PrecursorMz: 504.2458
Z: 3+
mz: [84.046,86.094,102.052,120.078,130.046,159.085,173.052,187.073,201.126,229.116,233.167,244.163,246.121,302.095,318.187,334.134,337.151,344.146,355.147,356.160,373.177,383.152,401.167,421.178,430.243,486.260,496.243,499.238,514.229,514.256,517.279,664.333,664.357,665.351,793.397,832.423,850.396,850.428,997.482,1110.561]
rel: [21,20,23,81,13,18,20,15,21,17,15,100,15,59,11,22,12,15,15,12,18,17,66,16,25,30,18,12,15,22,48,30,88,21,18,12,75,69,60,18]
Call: GDEVIFGEFSWPK
Estimated confidence: high, 99%
Also possible: nothing close
Monoisotopic mass: 1509.7140 Da | Share of listed intensity explained: 64% | Protein match: Parafibromin (CDC73, Q6P1J9) | Residues: 22-34 | Neutral mass: 1509.716 Da
Fragment assignments: y2 = 244.163, y5 = 664.357, immonium F = 120.078, y7 = 850.396, b4 = 401.167, y8 = 997.482, b3 = 302.095, y4 = 517.279, y3 = 430.243, b5 = 514.256, immonium L/I = 86.094, y9 = 1110.561, y6 = 793.397, b5-H2O = 496.243, internal-EV = 229.116, b4-H2O = 383.152, internal-GE = 187.073, internal-DEV = 344.146, y8++ = 499.238

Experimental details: The specimen is from Homo sapiens. Experimental condition: material: induced pluripotent stem cells; strain: 32R1-P32. The digestion used trypsin. The instrument used was TripleTOF 5600.